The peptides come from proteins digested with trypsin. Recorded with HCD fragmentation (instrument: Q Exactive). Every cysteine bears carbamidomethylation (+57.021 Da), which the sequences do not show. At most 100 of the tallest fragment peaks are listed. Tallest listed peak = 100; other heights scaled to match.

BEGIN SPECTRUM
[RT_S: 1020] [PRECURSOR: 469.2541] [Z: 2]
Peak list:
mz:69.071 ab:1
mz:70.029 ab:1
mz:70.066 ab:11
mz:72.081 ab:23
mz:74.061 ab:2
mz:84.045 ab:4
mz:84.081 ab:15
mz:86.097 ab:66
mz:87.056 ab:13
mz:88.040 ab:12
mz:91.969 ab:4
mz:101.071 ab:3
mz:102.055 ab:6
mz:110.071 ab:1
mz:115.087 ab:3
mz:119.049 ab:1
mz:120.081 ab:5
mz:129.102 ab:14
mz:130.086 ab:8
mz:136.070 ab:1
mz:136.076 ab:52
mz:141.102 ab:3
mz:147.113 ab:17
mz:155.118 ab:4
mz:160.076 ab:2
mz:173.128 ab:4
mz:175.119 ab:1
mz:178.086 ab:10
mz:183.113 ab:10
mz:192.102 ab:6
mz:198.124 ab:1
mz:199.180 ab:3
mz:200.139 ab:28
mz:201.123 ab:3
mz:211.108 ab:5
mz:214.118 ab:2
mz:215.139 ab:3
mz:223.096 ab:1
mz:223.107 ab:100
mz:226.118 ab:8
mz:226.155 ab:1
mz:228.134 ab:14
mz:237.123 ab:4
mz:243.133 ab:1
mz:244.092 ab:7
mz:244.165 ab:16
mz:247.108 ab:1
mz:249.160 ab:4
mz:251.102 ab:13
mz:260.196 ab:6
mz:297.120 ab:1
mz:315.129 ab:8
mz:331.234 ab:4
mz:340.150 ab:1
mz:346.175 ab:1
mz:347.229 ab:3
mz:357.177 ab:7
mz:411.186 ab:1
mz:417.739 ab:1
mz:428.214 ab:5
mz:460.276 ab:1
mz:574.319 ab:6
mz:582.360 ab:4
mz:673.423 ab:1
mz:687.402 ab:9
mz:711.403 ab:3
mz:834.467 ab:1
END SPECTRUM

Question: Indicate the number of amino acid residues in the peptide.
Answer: Number of residues: 8.

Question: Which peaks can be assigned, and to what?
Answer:
m/z 84.045: imm E-H2O
m/z 84.081: imm K-NH3
m/z 86.097: imm L/I
m/z 87.056: imm N
m/z 102.055: imm E
m/z 129.102: y1-H2O
m/z 130.086: y1-NH3
m/z 136.076: imm Y
m/z 147.113: y1
m/z 200.139: int(LN-CO)
m/z 223.107: a2
m/z 228.134: int(LN)
m/z 244.092: int(NE)
m/z 251.102: b2
m/z 260.196: y2
m/z 297.120: int(NEA-H2O)
m/z 315.129: int(NEA)
m/z 331.234: y3
m/z 346.175: b3-H2O
m/z 357.177: int(LNE)
m/z 428.214: int(LNEA)
m/z 460.276: y4
m/z 574.319: y5
m/z 687.402: y6

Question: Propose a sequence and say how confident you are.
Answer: SYLNEALK (99%)